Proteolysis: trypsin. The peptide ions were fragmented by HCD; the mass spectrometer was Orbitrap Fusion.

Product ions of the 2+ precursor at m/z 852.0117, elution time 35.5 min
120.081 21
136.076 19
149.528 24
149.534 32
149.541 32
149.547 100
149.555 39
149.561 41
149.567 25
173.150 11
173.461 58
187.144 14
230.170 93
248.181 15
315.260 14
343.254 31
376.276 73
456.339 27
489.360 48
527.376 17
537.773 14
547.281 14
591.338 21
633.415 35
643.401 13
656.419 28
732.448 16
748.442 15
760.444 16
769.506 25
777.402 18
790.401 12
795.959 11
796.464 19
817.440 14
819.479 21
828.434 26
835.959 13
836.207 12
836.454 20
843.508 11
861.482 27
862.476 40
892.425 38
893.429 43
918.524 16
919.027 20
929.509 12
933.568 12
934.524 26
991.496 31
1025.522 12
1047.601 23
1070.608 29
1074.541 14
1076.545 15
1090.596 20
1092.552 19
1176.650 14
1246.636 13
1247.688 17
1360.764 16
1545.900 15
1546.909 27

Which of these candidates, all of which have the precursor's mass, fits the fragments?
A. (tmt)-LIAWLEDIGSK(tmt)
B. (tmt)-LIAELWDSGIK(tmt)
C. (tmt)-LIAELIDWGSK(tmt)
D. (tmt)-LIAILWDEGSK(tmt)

Option B: (tmt)-LIAELWDSGIK(tmt).

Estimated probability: 0.99
Matched peaks: cleaved tag at 230.170, y1 at 376.276, y2 at 489.360, y4 at 633.415, b1 at 343.254, b7 at 1070.608, b4 at 656.419, b2 at 456.339, y6 at 934.524, b5 at 769.506, y7 at 1047.601, b3 at 527.376, y9 at 1247.688, y10 at 1360.764, y5 at 748.442, y8 at 1176.650, a1 at 315.260, parent-NH3^2 at 843.508